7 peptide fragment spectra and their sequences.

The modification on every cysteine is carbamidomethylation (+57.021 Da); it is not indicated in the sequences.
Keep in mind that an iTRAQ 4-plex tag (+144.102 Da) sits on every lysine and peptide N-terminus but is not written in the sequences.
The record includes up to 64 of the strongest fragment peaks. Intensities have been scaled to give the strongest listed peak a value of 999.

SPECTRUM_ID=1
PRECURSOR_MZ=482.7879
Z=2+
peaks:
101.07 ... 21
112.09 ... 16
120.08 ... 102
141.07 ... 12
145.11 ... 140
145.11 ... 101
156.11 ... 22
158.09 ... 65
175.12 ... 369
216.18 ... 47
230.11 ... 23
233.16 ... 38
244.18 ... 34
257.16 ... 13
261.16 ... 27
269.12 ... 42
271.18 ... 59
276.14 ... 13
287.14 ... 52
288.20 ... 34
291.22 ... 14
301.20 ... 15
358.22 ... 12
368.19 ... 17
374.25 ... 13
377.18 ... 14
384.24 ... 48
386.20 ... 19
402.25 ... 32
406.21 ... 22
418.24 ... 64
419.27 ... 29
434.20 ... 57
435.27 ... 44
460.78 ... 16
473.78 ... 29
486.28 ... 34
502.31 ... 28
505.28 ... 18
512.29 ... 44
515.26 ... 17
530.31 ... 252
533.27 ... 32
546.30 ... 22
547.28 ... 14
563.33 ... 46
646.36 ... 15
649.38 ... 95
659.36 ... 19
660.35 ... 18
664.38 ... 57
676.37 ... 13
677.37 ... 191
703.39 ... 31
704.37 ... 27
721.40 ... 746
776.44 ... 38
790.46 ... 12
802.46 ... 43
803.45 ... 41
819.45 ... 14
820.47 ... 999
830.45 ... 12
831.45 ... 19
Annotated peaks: 175.12 y1+ | 288.20 y2+ | 435.27 y3+ | 563.33 y4+ | 664.38 y5+ | 721.40 y6+ | 244.18 b1+ | 301.20 b2+ | 402.25 b3+ | 530.31 b4+ | 677.37 b5+ | 790.46 b6+ | 158.09 y1-NH3+ | 271.18 y2-NH3+ | 418.24 y3-NH3+ | 546.30 y4-NH3+ | 646.36 y5-H2O+ | 703.39 y6-H2O+ | 704.37 y6-NH3+ | 384.24 b3-H2O+ | 512.29 b4-H2O+ | 659.36 b5-H2O+ | 660.35 b5-NH3+ | 216.18 a1+ | 374.25 a3+ | 502.31 a4+ | 649.38 a5+ | 473.78 p-H2O++ | 230.11 TQ internal | 233.16 FI-CO internal | 261.16 FI internal | 269.12 GTQ-H2O internal | 276.14 QF internal | 287.14 GTQ internal | 377.18 TQF internal | 434.20 GTQF internal | 101.07 imm(Q) | 112.09 imm(R-NH3) | 120.08 imm(F) | 145.11 tag ion
Rank 1: VGTQFIR (very high, 99%)
Chemical formula: C41[13C]3H73N12[15N]O11
Matched intensity: 66%
Bond coverage: 6 of 6
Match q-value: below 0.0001
Order not shown by the fragments: none

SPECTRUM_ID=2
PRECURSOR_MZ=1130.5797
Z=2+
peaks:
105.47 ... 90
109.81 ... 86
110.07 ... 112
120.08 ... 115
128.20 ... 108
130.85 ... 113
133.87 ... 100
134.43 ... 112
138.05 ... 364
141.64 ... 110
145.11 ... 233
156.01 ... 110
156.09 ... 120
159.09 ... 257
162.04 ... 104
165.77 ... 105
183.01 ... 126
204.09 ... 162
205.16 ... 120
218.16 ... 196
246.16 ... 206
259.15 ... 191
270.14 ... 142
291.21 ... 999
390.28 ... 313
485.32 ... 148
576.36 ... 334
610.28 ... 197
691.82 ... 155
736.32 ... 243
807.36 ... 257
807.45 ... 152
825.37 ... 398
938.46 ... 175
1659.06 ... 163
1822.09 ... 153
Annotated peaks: 291.21 y1+ | 390.28 y2+ | 576.36 y3+ | 246.16 b1+ | 610.28 b4+ | 825.37 b7+ | 938.46 b8+ | 736.32 b6-H2O+ | 807.36 b7-H2O+ | 218.16 a1+ | 120.08 imm(F) | 159.09 imm(W) | 145.11 tag ion
Rank 1: TFGCGSAIASSSLATEWVK (high, 90%)
Chemical formula: C94[13C]6H158N24[15N]2O31S
Matched intensity: 56%
Bond coverage: 7 of 18
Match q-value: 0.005
Order not shown by the fragments: F2-C4, G5-A7, A9-E16

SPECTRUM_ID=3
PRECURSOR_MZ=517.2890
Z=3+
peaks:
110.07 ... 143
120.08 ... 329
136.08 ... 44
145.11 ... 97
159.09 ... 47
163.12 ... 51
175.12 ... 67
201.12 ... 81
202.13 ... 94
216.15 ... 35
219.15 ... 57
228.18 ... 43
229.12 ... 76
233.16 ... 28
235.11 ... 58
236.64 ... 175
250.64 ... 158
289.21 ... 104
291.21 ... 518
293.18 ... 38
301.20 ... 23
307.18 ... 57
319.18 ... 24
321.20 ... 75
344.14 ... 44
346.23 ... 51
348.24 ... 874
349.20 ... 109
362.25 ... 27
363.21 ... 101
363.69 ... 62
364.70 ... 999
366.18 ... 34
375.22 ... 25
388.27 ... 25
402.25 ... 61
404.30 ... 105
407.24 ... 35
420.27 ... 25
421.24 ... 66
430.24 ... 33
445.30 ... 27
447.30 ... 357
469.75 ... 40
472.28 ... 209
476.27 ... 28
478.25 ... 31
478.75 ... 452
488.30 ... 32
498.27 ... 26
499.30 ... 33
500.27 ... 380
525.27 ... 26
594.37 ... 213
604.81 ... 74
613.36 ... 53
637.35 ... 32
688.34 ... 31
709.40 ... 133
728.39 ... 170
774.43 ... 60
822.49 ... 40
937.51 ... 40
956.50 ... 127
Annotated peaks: 291.21 y1+ | 348.24 y2+ | 447.30 y3+ | 594.37 y4+ | 709.40 y5+ | 822.49 y6+ | 937.51 y7+ | 216.15 b1+ | 363.21 b2+ | 500.27 b3+ | 250.64 b3++ | 613.36 b4+ | 307.18 b4++ | 728.39 b5+ | 364.70 b5++ | 421.24 b6++ | 956.50 b7+ | 478.75 b7++ | 469.75 b7-H2O++ | 472.28 a3+ | 201.12 LD-CO internal | 229.12 LD internal | 344.14 DLD internal | 366.18 HLD internal | 110.07 imm(H) | 120.08 imm(F) | 145.11 tag ion
Rank 1: AFHLDLDFVGK (very high, 99%)
Chemical formula: C68[13C]6H112N16[15N]2O18
Matched intensity: 76%
Bond coverage: 10 of 10
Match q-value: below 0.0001
Order not shown by the fragments: none

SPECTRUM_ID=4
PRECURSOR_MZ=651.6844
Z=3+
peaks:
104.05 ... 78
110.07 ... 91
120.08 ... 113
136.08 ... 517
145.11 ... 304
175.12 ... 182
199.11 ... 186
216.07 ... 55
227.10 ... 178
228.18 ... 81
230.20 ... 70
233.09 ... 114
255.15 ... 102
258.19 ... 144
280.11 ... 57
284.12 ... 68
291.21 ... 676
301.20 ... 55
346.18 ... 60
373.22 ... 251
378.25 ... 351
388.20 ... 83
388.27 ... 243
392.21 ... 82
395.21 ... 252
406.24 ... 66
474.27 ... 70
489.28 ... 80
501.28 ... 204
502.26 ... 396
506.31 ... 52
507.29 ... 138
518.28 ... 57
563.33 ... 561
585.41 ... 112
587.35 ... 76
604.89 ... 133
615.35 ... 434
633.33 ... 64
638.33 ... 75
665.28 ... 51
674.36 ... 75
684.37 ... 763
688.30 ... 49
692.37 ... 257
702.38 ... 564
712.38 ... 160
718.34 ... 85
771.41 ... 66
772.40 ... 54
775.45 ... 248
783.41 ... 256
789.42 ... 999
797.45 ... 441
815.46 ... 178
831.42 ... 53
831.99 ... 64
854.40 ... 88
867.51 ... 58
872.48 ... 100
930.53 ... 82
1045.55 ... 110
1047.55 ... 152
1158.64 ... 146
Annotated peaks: 291.21 y1+ | 378.25 y2+ | 506.31 y3+ | 563.33 y4+ | 692.37 y5+ | 789.42 y6+ | 395.21 y6++ | 258.19 b1+ | 373.22 b2+ | 502.26 b3+ | 615.35 b4+ | 702.38 b5+ | 815.46 b6+ | 489.28 y3-NH3+ | 674.36 y5-H2O+ | 771.41 y6-H2O+ | 772.40 y6-NH3+ | 684.37 b5-H2O+ | 797.45 b6-H2O+ | 1047.55 b8-H2O+ | 230.20 a1+ | 474.27 a3+ | 587.35 a4+ | 199.11 PE-CO internal | 227.10 PE internal | 284.12 PEG internal | 136.08 imm(Y) | 145.11 tag ion
Rank 1: IDELSLYSVPEGQSK (very high, 99%)
Chemical formula: C81[13C]6H141N19[15N]2O29
Matched intensity: 68%
Bond coverage: 12 of 14
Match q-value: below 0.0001
Order not shown by the fragments: Y7-V9

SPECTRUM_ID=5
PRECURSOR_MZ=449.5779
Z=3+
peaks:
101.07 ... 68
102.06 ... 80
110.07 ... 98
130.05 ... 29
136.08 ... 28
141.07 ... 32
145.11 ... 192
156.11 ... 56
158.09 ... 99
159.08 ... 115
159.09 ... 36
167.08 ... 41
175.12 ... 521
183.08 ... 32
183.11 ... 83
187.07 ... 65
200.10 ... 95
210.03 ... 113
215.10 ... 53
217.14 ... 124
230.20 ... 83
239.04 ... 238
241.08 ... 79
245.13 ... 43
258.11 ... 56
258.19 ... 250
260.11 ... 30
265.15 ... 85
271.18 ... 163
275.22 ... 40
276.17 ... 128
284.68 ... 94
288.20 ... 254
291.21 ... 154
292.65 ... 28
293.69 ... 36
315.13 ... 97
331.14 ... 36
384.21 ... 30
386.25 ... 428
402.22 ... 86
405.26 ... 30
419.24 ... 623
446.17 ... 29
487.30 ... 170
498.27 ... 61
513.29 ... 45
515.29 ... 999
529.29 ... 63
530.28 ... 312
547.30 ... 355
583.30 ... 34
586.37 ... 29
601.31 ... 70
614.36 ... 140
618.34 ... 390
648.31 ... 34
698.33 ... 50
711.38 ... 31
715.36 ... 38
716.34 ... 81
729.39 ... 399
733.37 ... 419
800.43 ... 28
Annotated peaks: 175.12 y1+ | 288.20 y2+ | 419.24 y3+ | 547.30 y4+ | 618.34 y5+ | 733.37 y6+ | 258.19 b1+ | 386.25 b2+ | 515.29 b3+ | 614.36 b4+ | 729.39 b5+ | 800.43 b6+ | 158.09 y1-NH3+ | 271.18 y2-NH3+ | 402.22 y3-NH3+ | 529.29 y4-H2O+ | 530.28 y4-NH3+ | 601.31 y5-NH3+ | 715.36 y6-H2O+ | 716.34 y6-NH3+ | 498.27 b3-NH3+ | 711.38 b5-H2O+ | 230.20 a1+ | 487.30 a3+ | 586.37 a4+ | 159.08 DA-CO internal | 187.07 DA internal | 200.10 AQ internal | 215.10 VD internal | 217.14 ML-CO internal | 245.13 ML internal | 258.11 QE internal | 260.11 QM internal | 315.13 DAQ internal | 331.14 AQM internal | 446.17 DAQM internal | 101.07 imm(Q) | 102.06 imm(E) | 145.11 tag ion
Rank 1: IQEVDAQMLR (very high, 99%)
Chemical formula: C54[13C]3H99N16[15N]O18S
Matched intensity: 81%
Bond coverage: 9 of 9
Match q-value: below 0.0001
Order not shown by the fragments: none

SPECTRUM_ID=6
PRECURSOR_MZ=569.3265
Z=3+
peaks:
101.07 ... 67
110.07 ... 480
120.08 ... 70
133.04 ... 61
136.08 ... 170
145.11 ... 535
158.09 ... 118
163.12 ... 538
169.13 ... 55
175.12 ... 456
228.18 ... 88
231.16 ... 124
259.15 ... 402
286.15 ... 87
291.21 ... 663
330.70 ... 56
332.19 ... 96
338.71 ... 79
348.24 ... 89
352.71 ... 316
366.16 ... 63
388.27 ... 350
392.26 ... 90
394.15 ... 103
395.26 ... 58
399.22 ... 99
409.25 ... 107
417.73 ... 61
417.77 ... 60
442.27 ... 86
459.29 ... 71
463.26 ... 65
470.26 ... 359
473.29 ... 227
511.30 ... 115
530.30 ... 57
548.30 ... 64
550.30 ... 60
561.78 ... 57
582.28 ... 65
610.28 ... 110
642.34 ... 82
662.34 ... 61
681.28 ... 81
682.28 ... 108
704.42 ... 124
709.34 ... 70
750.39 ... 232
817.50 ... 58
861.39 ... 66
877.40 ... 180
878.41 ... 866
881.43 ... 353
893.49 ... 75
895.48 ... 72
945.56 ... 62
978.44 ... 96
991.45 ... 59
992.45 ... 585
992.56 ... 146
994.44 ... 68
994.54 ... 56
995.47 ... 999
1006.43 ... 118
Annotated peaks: 291.21 y1+ | 388.27 y2+ | 548.30 y3+ | 662.34 y4+ | 704.42 b4+ | 352.71 b4++ | 817.50 b5+ | 409.25 b5++ | 945.56 b6+ | 473.29 b6++ | 101.07 imm(Q) | 133.04 imm(C(cam)) | 145.11 tag ion
Rank 1: GKTEIQVNCPK (very high, 99%)
Chemical formula: C65[13C]9H128N19[15N]3O21S
Matched intensity: 23%
Bond coverage: 7 of 10
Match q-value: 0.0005
Order not shown by the fragments: G1-E4

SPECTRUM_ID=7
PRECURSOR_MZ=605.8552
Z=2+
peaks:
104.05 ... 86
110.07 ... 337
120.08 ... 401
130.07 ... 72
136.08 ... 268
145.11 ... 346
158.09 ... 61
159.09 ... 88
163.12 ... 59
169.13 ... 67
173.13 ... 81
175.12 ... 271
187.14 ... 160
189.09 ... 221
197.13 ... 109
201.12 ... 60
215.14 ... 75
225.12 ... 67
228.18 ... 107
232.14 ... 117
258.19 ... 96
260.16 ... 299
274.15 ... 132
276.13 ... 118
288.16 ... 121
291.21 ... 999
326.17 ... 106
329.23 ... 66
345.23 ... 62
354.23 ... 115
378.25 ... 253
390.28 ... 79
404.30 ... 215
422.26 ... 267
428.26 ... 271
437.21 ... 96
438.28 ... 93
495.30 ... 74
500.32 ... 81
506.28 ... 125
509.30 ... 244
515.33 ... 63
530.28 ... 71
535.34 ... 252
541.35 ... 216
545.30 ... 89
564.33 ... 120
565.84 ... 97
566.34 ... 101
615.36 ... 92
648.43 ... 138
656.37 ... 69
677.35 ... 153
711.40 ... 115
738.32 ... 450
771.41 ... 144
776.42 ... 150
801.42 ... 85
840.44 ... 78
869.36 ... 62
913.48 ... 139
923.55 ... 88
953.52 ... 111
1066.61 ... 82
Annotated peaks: 291.21 y1+ | 378.25 y2+ | 564.33 y3+ | 711.40 y4+ | 840.44 y5+ | 953.52 y6+ | 258.19 b1+ | 500.32 b3+ | 120.08 imm(F) | 159.09 imm(W) | 145.11 tag ion
Rank 1: ILEFWSK (very high, 99%)
Chemical formula: C54[13C]6H91N11[15N]2O13
Matched intensity: 27%
Bond coverage: 6 of 6
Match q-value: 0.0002
Order not shown by the fragments: none

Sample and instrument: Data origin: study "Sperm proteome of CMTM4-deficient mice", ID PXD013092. In terms of species, the sample is from Mus musculus. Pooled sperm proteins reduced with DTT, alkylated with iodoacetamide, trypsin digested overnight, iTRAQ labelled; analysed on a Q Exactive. The sample: material: sperm; itraq mix: Cmtm4 knockout and wild type. Enzyme: trypsin. Instrument = Q Exactive.